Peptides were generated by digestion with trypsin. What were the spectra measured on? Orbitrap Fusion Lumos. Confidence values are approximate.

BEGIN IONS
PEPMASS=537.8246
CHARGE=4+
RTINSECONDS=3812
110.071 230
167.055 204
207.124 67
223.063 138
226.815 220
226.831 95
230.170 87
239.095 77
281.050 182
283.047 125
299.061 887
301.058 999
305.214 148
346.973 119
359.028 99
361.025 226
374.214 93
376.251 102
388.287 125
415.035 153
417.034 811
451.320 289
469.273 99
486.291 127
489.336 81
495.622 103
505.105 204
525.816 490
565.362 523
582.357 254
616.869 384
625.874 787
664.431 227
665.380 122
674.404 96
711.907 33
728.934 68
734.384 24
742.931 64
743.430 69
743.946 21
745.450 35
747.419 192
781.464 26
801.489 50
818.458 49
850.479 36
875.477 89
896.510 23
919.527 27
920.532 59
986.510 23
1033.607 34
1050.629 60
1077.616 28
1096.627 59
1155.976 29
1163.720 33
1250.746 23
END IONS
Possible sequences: {"[TMTpro]-ERFTVLISPHVNK[TMTpro]": 0.99}
Molecular formula: C86[13C]14H164N22[15N]4O25
Precursor error: -0.9 ppm
Matched intensity: 39%
Assignments:
immonium H 110.071
cleaved tag 305.214
y1 451.320
b5(2+) 469.273
b10(3+) 495.622
b6(2+) 525.816
y2 565.362
b7(2+) 582.357
b8-H2O(2+) 616.869
b8(2+) 625.874
y3 664.431
b9(2+) 674.404
b10(2+) 742.931
b10(2+)+i 743.430
y4 801.489
b5-H2O 919.527
b6-NH3 1033.607
b6 1050.629
b7 1163.720
b8 1250.746